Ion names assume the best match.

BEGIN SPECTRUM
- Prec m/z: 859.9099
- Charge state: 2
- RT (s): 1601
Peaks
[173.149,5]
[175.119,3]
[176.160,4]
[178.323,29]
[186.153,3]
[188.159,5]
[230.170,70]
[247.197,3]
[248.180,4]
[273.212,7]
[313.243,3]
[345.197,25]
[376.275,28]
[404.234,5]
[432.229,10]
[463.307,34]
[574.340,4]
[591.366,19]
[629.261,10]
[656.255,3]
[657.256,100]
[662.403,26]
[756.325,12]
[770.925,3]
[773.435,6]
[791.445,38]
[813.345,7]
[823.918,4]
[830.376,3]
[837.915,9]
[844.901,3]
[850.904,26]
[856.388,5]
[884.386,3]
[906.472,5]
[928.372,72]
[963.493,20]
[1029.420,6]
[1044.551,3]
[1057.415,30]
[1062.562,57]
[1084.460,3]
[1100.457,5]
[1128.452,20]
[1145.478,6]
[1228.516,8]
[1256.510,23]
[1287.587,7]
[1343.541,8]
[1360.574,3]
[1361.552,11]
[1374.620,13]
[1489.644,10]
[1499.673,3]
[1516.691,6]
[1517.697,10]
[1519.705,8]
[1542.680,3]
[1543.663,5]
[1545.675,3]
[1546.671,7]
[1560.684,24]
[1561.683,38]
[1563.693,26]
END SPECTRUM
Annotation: 230.170 -> intact tag | 345.197 -> b1 | 376.275 -> y1 | 463.307 -> y2 | 574.340 -> y3-NH3 | 591.366 -> y3 | 629.261 -> a3 | 657.256 -> b3 | 662.403 -> y4 | 756.325 -> b4 | 773.435 -> y5-H2O | 791.445 -> y5 | 813.345 -> b5 | 850.904 -> prec-H2O^2+ | 906.472 -> y6 | 928.372 -> b6 | 963.493 -> y7 | 1029.420 -> a7 | 1044.551 -> y8-H2O | 1057.415 -> b7 | 1062.562 -> y8 | 1100.457 -> a8 | 1128.452 -> b8 | 1228.516 -> a9 | 1256.510 -> b9 | 1343.541 -> b10 | 1374.620 -> y10
Peptide matches: {"(+229.16)-DC(+45.99)YVGDEAQSK(+229.16)": "99%"}
Mods: a TMT 6/10/11-plex tag on the N-terminus, methylthio (MMTS) blocking on C2 and a TMT 6/10/11-plex tag on K11; Elemental formula: C66[13C]8H117N15[15N]2O25S2; Monoisotopic mass: 1717.8057 Da; Error: -0.3 ppm; Intensity explained: 70%; Bonds covered: 9 of 10; Source protein: Beta-actin-like protein 2 (Actbl2, Q8BFZ3); Residues: 52-62; Species: Mus musculus; Measured neutral mass: 1717.805 Da; Residues whose order the peaks leave open: C2-Y3

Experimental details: The sample analysed here came from Mus musculus. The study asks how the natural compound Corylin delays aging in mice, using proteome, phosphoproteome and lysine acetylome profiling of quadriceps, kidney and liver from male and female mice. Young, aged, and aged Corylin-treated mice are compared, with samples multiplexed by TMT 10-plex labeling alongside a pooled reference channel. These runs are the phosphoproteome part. Digestion protease: trypsin. Run on Orbitrap Fusion Lumos.